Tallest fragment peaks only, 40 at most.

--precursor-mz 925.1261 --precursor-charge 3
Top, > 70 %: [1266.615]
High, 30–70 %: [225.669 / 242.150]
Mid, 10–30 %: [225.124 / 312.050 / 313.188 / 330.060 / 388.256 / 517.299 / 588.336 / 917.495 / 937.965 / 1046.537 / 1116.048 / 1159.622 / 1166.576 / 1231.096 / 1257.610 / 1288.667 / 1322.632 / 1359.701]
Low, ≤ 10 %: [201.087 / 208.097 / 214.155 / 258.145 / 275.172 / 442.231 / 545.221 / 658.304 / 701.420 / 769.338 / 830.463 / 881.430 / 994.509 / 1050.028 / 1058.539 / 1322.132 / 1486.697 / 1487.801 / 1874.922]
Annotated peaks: 275.172 y2 +QK; 388.256 y3 +L; 517.299 y4 +E; 588.336 y5 +A; 701.420 y6 +I; 830.463 y7 +E; 917.495 y8 +S; 1046.537 y9 +E; 1159.622 y10 +L; 1288.667 y11 +E; 1359.701 y12 +A; 1487.801 y13 +K; 1874.922 y16 +EEE; 937.965 y16++; 994.509 y17++ +L; 1058.539 y18++ +Q; 1116.048 y19++ +D; 1166.576 y20++ +T; 1231.096 y21++ +E; 1266.615 y22++ +A; 242.150 b2 +LQ; 313.188 b3 +A; 442.231 b4 +E; 658.304 b6 +TD; 258.145 y2-NH3; 1050.028 y18-NH3++; 1257.610 y22-H2O++; 1322.132 y23-NH3++; 225.124 b2-NH3; 769.338 b7-NH3; 881.430 b8-H2O; 214.155 a2; 201.087 internal AE; 1322.632 y23-NH3++ isotope
Possible sequences:
* LQAETDQLEEEKAELESEIAELQK: almost certain, 99%
Modifications: none; Formula: C117H193N29O48; Intensity explained: 83%; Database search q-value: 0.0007; Taxon: Homo sapiens; Observed mass: 2772.356 Da

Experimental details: The protease used was trypsin. Instrument and fragmentation method: Orbitrap Exploris 480, HCD.